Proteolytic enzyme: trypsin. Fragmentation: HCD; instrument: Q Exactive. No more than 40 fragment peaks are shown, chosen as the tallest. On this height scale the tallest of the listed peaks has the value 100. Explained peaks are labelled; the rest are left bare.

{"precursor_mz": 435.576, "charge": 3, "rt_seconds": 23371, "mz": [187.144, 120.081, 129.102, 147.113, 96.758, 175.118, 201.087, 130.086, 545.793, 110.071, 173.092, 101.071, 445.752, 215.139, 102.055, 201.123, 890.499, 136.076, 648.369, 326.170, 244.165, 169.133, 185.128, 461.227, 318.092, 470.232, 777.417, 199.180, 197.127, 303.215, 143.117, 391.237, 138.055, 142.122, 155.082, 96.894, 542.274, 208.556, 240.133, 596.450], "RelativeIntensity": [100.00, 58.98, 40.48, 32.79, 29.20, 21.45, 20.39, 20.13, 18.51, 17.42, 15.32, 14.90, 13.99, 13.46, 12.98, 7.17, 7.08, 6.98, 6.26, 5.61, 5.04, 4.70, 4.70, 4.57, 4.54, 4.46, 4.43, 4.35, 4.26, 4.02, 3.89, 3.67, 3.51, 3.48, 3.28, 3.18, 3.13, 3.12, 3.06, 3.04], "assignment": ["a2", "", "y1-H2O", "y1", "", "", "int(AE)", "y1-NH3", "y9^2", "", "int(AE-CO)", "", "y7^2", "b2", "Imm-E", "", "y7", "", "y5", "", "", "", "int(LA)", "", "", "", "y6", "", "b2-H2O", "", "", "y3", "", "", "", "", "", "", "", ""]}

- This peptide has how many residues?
  Residue count: 11.

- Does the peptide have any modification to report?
  None.

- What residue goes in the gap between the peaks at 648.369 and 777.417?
  The gap is 129.048, which matches glutamate (E), residue mass 129.043.

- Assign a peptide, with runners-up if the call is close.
  TLAELEKEMLK
Confidence: 99%
Runners-up: n/a

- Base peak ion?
  m/z 187.144 is due to a2, that is, the first 2 residues (TL), charge 1+, minus CO.